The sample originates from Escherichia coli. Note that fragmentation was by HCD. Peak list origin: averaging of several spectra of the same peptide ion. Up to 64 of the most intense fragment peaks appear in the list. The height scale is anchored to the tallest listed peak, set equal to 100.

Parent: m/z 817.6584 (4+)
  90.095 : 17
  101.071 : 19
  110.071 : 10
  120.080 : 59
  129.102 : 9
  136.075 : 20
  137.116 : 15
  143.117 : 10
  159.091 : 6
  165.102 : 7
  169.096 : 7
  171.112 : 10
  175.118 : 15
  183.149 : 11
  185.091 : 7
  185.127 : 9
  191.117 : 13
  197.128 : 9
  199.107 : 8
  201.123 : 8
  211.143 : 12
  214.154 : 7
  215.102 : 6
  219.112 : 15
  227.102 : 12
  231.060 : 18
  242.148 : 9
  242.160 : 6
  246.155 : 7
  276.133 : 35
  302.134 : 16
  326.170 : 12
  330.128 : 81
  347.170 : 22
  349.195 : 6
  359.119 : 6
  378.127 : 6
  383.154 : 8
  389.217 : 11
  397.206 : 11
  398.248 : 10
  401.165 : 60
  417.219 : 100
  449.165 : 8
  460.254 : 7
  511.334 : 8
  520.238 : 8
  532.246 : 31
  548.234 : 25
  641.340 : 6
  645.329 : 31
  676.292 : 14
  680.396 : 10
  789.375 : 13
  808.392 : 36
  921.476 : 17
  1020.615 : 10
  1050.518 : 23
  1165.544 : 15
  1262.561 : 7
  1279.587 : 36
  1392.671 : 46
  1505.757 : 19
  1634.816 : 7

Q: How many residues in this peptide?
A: 27 amino acid residues.

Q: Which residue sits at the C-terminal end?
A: R (arginine).

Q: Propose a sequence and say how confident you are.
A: R[+10.0083]FPLHEMR[+10.0083]DDVAFQIINDELYLDGNAR
Confidence: secure
Alternative assignments: none close

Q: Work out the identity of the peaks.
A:
mz,ion
175.118,y1
246.155,y2
417.219,y4
532.246,y5
645.329,y6
808.392,y7
1050.518,y9
1165.544,y10
1279.587,y11
1392.671,y12
1505.757,y13
1262.561,y11-NH3
143.117,internal VA-CO
171.112,internal VA
183.149,internal PL-CO
191.117,internal AF-CO
211.143,internal PL
214.154,internal QI-CO
215.102,internal DV
219.112,internal AF
231.060,internal DD
242.148,internal QI
276.133,internal FQ
330.128,internal DDV
347.170,internal AFQ
359.119,internal NDE
389.217,internal FQI
401.165,internal DDVA
460.254,internal AFQI
101.071,imm. Q
110.071,imm. H
120.080,imm. F
136.075,imm. Y

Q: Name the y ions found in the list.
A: y1, y2, y4, y5, y6, y7, y9, y10, y11, y12 and y13.